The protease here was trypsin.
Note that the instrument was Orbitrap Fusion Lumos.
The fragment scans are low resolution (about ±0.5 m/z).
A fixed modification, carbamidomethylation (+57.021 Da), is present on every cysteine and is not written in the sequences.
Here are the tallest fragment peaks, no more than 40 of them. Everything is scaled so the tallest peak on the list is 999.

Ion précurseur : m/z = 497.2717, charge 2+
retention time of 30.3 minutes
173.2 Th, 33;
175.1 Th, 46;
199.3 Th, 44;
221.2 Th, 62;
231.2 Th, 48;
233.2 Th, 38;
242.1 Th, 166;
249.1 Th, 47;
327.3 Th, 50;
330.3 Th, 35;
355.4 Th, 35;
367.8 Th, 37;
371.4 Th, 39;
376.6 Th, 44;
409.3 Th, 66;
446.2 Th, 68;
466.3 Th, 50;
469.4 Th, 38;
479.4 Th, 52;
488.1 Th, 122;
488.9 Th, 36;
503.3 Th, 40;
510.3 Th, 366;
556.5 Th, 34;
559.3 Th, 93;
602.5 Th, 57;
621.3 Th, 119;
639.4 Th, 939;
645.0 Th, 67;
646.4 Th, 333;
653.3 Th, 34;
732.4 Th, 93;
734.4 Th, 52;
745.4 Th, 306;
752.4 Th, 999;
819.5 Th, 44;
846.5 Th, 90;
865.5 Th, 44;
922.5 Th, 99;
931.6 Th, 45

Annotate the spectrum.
{"y1+": 175.1, "b3+": 242.1, "a4+": 327.3, "b4+": 355.4, "y3+": 409.3, "b5-H2O+": 466.3, "prec-H2O++": 488.1, "y4+": 510.3, "y5-H2O+": 621.3, "y5+": 639.4, "y6-H2O+": 734.4, "y6+": 752.4, "b8+": 819.5, "y7+": 865.5, "y8+": 922.5}

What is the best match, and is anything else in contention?
AGIIETSFR (prob. 99%)

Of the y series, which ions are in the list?
y1, y3, y4, y5, y6, y7 and y8.

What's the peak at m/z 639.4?
For m/z 639.4, the assignment is y5+: the last 5 residues (ETSFR), charge 1+.

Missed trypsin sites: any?
No site was missed.

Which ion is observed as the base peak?
At m/z 752.4: y6+, corresponding to the last 6 residues (IETSFR), charge 1+.